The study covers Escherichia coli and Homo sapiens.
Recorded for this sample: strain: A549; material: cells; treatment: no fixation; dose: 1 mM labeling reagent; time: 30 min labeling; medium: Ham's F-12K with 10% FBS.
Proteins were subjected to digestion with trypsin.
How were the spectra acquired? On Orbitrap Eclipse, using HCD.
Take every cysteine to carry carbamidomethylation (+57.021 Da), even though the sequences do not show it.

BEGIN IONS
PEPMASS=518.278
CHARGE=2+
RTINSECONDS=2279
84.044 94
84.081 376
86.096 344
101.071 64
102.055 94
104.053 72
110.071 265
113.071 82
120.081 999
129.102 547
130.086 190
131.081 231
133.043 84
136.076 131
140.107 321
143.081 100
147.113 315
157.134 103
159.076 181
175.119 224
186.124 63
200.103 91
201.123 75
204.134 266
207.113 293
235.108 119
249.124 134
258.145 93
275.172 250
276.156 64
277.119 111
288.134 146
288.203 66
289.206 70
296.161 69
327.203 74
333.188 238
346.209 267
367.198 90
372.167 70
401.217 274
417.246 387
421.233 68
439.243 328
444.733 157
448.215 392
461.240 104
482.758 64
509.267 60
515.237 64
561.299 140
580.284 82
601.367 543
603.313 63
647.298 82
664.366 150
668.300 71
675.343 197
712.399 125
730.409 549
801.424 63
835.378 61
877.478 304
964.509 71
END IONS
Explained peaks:
y1: 147.113
y2: 204.134
y3: 275.172
y4: 346.209
y5: 417.246
y6: 601.367
y7: 730.409
y8: 877.478
y8(2+): 439.243
y9: 964.509
y9(2+): 482.758
b2: 159.076
y1-H2O: 129.102
y1-NH3: 130.086
y2-H2O: 186.124
y3-NH3: 258.145
y7-H2O: 712.399
b3-H2O: 288.134
a2: 131.081
precursor-H2O(2+): 509.267
AA internal: 143.081
AAG internal: 200.103
SF-CO internal: 207.113
SF internal: 235.108
FE-CO internal: 249.124
FE internal: 277.119
K[+56.0262]AA internal: 327.203
FEK[+56.0262] internal: 461.240
imm E-H2O: 84.044
imm K-NH3: 84.081
imm E: 102.055
imm F: 120.081
Match: ASFEK[+56.0262]AAAGK (fairly confident, 90%)
Elemental formula: C46H74N12O15
Calculated monoisotopic mass: 1034.5397 Da
From protein: Plectin (PLEC, Q15149)